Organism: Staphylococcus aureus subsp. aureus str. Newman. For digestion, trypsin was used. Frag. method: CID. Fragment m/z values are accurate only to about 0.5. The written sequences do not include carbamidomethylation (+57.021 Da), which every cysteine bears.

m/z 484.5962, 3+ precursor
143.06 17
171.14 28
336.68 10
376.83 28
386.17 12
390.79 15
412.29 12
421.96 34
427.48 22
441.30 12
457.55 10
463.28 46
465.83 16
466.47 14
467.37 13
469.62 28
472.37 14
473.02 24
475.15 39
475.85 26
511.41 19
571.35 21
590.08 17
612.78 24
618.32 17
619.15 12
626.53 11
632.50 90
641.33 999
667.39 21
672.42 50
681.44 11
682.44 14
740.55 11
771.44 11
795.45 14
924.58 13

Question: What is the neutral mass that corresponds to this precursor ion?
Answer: Result 1450.767 Da; calc: (m/z − 1.00728) × 3.

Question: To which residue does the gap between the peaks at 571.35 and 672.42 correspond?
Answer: The step is 101.07; threonine (T) has residue mass 101.05 and matches it.

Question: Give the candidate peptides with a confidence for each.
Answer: GIPHLYVTNNSTK[+8.0142]
How sure: 0.99
Next best: n/a

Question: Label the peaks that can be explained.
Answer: {"571.35": "y5", "672.42": "y6", "641.33": "y11^2+", "171.14": "b2", "632.50": "y11-18^2+"}